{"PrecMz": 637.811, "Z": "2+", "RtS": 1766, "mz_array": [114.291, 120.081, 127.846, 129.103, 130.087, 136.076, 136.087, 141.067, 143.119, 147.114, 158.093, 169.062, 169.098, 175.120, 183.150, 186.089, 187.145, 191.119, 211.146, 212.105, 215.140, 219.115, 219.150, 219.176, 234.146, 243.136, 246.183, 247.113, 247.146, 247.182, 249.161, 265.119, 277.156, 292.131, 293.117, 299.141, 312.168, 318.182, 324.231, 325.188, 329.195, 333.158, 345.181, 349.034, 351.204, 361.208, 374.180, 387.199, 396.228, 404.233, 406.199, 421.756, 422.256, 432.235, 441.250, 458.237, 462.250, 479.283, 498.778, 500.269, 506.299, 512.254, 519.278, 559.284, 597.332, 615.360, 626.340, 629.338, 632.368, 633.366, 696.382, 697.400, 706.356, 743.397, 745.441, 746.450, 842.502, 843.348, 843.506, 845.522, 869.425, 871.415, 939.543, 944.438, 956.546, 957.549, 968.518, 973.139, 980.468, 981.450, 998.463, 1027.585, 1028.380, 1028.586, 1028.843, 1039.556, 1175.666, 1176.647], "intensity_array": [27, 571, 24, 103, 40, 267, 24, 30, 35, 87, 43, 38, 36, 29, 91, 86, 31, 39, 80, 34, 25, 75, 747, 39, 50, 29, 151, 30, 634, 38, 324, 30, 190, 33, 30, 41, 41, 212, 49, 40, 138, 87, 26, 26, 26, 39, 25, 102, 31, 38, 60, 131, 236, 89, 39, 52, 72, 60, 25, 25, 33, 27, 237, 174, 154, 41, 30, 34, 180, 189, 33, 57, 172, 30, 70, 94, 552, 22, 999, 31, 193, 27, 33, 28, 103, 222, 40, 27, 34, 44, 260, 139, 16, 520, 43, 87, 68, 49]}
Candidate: YLEYFTEPGR
P(correct): 99%
Lower-ranked matches: none
Formula: C60H83N13O18 | Intensity explained: 23% | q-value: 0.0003 | From protein: NarL family transcriptional regulator (C3Y92_16665, A0A4P6HNF1) | Protein positions: 150-159 | Order not shown by the fragments: Y1-L2, P8-G9
Identified fragments: 175.120 (y1); 329.195 (y3); 458.237 (y4); 559.284 (y5); 706.356 (y6); 869.425 (y7); 998.463 (y8); 277.156 (b2); 406.199 (b3); 158.093 (y1-17); 312.168 (y3-17); 249.161 (a2); 120.081 (immonium F); 136.076 (immonium Y)
Looks chimeric with: VFANPIISADVK (2+, m/z 637.37): 147.114 (y1); 246.183 (y2); 247.146 (b2); 318.182 (b3); 361.208 (y3); 519.278 (y5); 632.368 (y6); 842.502 (y8); 956.546 (y9); 1027.585 (y10)

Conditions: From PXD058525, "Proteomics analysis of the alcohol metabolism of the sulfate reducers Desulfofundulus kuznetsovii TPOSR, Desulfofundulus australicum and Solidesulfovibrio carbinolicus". Conditions of this sample: material: cells; genotype: wild type; treatment: electron donor: methanol; dose: 20 mM; medium: sulfate basal medium with cobalt and vitamin B12; time: mid-exponential phase. enzyme=trypsin. MS2 spectra: HCD, acquired on Orbitrap Exploris 480.